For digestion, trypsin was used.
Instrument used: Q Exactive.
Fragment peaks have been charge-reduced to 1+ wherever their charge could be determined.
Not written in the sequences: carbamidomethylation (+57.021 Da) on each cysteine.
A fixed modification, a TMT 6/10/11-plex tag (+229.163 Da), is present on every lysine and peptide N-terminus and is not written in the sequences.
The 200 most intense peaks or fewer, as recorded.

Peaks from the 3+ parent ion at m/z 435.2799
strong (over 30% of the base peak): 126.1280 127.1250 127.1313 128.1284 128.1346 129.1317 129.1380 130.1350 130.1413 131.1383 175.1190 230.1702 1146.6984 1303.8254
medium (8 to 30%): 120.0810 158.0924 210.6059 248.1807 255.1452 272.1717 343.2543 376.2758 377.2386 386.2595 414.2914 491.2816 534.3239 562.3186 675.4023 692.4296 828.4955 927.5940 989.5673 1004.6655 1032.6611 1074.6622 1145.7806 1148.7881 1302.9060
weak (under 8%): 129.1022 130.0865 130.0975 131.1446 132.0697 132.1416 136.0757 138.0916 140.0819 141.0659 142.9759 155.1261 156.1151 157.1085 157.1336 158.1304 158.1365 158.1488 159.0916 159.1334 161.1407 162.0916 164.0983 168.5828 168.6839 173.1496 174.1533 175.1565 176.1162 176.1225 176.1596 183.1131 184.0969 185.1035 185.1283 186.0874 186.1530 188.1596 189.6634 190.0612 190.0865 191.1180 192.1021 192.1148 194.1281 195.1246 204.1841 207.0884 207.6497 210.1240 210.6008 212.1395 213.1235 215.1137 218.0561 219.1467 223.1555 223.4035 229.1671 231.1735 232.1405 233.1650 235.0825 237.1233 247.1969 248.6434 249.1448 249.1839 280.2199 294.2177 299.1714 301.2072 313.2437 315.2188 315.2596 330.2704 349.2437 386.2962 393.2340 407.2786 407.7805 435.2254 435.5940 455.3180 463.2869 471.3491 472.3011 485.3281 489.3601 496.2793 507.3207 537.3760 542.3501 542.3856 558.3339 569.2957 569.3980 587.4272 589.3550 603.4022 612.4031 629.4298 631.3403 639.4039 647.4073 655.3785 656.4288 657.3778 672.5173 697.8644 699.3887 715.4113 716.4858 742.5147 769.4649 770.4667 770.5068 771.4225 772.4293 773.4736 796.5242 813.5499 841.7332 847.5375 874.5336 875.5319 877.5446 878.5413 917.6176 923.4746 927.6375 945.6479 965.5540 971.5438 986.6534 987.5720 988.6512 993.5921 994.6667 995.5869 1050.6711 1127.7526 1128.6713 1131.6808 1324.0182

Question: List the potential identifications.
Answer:
* FNALKPR [very high]

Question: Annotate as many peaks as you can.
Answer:
175.1190 y1+
272.1717 y2+
629.4298 y3+
315.2188 y3++
742.5147 y4+
813.5499 y5+
407.2786 y5++
927.5940 y6+
377.2386 b1+
491.2816 b2+
562.3186 b3+
675.4023 b4+
1032.6611 b5+
157.1085 y1-H2O+
158.0924 y1-NH3+
255.1452 y2-NH3+
612.4031 y3-NH3+
796.5242 y5-NH3+
349.2437 a1+
463.2869 a2+
534.3239 a3+
647.4073 a4+
1004.6655 a5+
1303.8254 prec+
299.1714 internal NAL
542.3856 internal ALK
656.4288 internal NALK
120.0810 imm(F)
230.1702 cleaved tag
126.1280 reporter ion
127.1250 reporter ion
127.1313 reporter ion
128.1284 reporter ion
128.1346 reporter ion
129.1317 reporter ion
129.1380 reporter ion
130.1350 reporter ion
130.1413 reporter ion
131.1383 reporter ion
131.1446 reporter ion
132.1416 reporter ion iso1
176.1225 y1+ iso1
231.1735 cleaved tag iso1